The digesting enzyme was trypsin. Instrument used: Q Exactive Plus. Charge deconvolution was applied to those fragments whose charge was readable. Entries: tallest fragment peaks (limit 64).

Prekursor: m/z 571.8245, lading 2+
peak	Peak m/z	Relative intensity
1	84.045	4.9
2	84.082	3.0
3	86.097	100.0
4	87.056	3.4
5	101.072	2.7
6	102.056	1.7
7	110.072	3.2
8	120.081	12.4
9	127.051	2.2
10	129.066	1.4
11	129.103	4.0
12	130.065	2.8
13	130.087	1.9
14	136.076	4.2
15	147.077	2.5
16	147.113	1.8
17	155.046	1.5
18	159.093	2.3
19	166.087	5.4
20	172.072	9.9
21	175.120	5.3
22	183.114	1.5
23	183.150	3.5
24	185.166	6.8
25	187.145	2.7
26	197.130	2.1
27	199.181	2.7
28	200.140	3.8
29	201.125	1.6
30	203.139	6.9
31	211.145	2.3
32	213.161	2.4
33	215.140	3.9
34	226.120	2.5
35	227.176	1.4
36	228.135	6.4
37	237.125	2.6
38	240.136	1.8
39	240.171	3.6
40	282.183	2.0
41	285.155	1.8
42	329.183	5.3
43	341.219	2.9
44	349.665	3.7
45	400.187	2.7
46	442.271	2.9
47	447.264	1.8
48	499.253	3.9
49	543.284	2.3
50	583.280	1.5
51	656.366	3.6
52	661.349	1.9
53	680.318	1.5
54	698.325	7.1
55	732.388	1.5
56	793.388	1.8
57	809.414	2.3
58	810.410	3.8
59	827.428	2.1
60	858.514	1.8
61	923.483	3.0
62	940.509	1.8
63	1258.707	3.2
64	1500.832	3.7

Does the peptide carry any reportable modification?
No reportable modification.

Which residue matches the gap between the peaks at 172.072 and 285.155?
The residue mass of leucine or isoleucine (L/I) is 113.084, which matches the gap of 113.083.

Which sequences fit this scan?
- GNIDVTLNIIA (near certain)

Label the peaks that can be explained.
86.097 → immonium L/I
87.056 → immonium N
155.046 → b_2-NH3+
172.072 → b_2+
183.114 → internal VT-H2O
187.145 → internal TL-CO
197.130 → internal TL-H2O
199.181 → internal II-CO
200.140 → internal NI-CO
201.125 → internal VT
203.139 → y_2+
215.140 → internal TL
227.176 → internal II
228.135 → internal NI
285.155 → b_3+
329.183 → internal TLN
341.219 → internal LNI
400.187 → b_4+
442.271 → internal TLNI
499.253 → b_5+
583.280 → b_6-NH3+
809.414 → b_8-H2O+
810.410 → b_8-NH3+
827.428 → b_8+
923.483 → b_9-NH3+
940.509 → b_9+

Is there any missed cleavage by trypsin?
None present.